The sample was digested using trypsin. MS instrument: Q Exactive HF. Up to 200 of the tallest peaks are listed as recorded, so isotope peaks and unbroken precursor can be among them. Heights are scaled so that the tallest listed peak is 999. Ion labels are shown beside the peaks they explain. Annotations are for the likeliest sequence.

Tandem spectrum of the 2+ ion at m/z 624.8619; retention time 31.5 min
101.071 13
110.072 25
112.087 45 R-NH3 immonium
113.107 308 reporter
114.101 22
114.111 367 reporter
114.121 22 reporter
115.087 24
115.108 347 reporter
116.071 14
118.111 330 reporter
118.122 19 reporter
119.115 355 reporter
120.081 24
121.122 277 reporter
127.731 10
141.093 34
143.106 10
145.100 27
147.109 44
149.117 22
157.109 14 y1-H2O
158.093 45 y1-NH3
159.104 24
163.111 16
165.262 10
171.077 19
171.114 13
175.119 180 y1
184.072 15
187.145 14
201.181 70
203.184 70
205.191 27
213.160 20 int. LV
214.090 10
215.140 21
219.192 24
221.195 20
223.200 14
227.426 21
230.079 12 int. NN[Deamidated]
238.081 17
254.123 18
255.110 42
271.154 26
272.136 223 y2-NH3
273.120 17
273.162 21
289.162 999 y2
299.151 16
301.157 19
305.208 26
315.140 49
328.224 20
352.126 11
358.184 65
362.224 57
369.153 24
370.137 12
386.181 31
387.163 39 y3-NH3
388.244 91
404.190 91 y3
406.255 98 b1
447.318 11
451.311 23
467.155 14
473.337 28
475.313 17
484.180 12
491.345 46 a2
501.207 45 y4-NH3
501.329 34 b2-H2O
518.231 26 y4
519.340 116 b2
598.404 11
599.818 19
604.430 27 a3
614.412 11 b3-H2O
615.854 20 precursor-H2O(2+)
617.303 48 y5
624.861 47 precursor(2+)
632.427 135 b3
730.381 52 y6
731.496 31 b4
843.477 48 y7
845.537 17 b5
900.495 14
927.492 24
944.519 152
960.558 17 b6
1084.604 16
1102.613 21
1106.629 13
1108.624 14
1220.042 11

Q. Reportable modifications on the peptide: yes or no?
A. Yes. To be listed: an iTRAQ 8-plex tag on the N-terminus and deamidation on N6.

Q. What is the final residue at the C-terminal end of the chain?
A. R, that is, arginine.

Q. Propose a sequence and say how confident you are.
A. [iTRAQ8plex]-TLLVNN[Deamidated]NR
How sure: near certain, 99%

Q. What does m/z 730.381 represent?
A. m/z: 730.381 | Ion: y6 | Description: the last 6 residues (LVNNNR), charge 1+

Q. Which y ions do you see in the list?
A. y1, y2, y3, y4, y5, y6 and y7.